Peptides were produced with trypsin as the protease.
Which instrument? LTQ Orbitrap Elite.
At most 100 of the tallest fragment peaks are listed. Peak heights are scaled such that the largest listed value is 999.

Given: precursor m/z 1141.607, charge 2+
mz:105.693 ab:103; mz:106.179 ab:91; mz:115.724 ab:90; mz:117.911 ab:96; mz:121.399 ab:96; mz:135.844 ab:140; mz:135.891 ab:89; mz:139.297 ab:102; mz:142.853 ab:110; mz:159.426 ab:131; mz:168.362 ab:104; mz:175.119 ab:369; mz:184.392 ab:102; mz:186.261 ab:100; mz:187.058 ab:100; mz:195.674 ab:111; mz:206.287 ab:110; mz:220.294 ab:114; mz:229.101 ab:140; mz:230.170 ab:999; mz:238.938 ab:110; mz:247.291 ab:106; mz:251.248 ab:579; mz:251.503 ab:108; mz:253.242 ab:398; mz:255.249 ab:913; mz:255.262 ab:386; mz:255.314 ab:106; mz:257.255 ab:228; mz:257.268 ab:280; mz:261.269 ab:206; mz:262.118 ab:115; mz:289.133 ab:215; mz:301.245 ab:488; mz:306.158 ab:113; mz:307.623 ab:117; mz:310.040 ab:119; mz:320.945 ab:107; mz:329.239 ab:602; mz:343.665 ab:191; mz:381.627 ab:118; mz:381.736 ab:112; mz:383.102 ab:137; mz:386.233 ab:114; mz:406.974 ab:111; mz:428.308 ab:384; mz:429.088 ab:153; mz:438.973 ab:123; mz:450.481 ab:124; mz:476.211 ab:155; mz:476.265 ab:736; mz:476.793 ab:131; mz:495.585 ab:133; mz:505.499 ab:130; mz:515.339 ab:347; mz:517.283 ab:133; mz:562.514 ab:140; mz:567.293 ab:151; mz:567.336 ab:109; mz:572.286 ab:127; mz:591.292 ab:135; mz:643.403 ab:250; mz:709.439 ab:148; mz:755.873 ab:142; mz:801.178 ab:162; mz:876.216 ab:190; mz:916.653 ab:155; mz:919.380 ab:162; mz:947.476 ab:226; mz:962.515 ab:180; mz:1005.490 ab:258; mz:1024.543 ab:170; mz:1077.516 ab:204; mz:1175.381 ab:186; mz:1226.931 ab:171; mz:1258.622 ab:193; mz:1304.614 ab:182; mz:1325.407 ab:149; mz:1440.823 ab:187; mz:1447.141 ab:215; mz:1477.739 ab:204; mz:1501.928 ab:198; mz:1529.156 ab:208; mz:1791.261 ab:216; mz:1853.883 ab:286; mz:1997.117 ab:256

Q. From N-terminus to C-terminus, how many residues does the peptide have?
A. The peptide is 19 residues long.

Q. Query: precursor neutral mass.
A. 2281.199 Da. Working: subtract the proton mass 1.00728 from the m/z, then multiply by 2.

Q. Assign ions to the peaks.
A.
175.119 y_1
306.158 y_2
476.265 y_4
591.292 y_5
1005.490 y_9
329.239 b_1
428.308 b_2
515.339 b_3
643.403 b_4
289.133 y_2-NH3
962.515 b_7-H2O
301.245 a_1
230.170 intact tag

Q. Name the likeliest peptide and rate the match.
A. [+229.1629]-VVSQYSSLLAPMSVDAVMR
Match probability: 0.99
Not ruled out: none

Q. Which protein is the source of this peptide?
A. T-complex protein 1 subunit delta (A0A3Q2D650), residues 168 to 186.

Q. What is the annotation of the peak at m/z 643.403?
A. m/z 643.403: b_4, the first 4 residues (VVSQ), charge 1+.

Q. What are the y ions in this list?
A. y1, y2, y4, y5 and y9.